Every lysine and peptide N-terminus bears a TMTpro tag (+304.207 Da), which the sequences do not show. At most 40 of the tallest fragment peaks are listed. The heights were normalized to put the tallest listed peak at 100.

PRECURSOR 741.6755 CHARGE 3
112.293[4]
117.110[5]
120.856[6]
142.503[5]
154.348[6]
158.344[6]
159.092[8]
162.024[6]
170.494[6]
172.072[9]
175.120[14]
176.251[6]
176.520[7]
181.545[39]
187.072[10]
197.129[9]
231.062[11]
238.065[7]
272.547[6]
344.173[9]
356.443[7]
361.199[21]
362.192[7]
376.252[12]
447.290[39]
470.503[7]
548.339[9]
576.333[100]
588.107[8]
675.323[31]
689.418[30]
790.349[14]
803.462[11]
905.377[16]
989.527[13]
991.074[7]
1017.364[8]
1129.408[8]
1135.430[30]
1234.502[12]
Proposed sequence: AAEINGEVDDDDAGGEWR (confidence 0.99)
PTMs: only the fixed ones | Elemental formula: C86[13C]7H140N24[15N]2O37 | Precursor mass error: -0.1 ppm | Intensity explained: 70% | Bonds covered: 12 of 17 | Source protein: Unconventional myosin-XVIIIa (Myo18a, Q9JMH9) | Species: Mus musculus | Observed mass: 2222.005 Da | Order not fixed by the main ion series: G6-E7, A13-E16
Peak annotations: [(159.092, "imm(W)"), (172.072, "internal NG"), (175.120, "y1+"), (187.072, "internal GE"), (231.062, "internal DD"), (344.173, "y2-NH3+"), (361.199, "y2+"), (376.252, "b1+"), (447.290, "b2+"), (548.339, "a3+"), (576.333, "b3+"), (675.323, "y6+"), (689.418, "b4+"), (790.349, "y7+"), (803.462, "b5+"), (905.377, "y8+"), (989.527, "b7+"), (1135.430, "y10+"), (1234.502, "y11+")]

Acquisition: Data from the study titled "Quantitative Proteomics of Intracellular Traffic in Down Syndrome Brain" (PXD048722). Sample organism: Mus musculus. Recorded for this sample: strain: Ts65Dn x B6C3F1 offspring; material: cerebral cortex synaptic fraction; extract: Triton-insoluble synaptic fraction. Digest: trypsin. Instrument | Orbitrap Fusion.